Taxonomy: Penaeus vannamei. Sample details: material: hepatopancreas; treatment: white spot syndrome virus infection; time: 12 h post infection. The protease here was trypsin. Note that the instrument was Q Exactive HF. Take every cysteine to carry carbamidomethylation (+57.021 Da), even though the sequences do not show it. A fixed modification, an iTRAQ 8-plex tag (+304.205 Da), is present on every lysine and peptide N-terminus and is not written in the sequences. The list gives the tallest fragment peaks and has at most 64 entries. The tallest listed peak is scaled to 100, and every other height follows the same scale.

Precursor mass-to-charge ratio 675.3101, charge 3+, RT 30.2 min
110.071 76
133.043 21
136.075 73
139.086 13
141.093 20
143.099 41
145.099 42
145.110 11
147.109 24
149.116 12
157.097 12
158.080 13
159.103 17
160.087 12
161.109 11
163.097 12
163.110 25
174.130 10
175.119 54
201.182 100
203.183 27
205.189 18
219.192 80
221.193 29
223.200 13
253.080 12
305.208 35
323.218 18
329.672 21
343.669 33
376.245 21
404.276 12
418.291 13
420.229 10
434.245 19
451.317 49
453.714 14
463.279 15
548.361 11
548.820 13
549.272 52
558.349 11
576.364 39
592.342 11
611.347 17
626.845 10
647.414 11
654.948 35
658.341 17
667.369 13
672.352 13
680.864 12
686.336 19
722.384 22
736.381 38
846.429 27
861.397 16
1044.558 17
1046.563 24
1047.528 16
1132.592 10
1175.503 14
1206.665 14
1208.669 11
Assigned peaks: 110.071 is imm(H), 136.075 is imm(Y), 175.119 is y1+, 305.208 is cleaved tag, 343.669 is b3++, 434.245 is b1+, 453.714 is b5++, 549.272 is b2+, 658.341 is a3+, 686.336 is b3+, 861.397 is y6+, 1175.503 is y9+
Sequence: EDHYGQEWTFHDR, probability 98%
Modifications: only the fixed ones
Elemental formula: C83[13C]7H122N25[15N]O28
Explained intensity: 28%
Backbone bonds with an ion: 7 of 12
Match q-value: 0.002
Precursor neutral mass: 2022.908 Da
Cleavage: one end was not made by the enzyme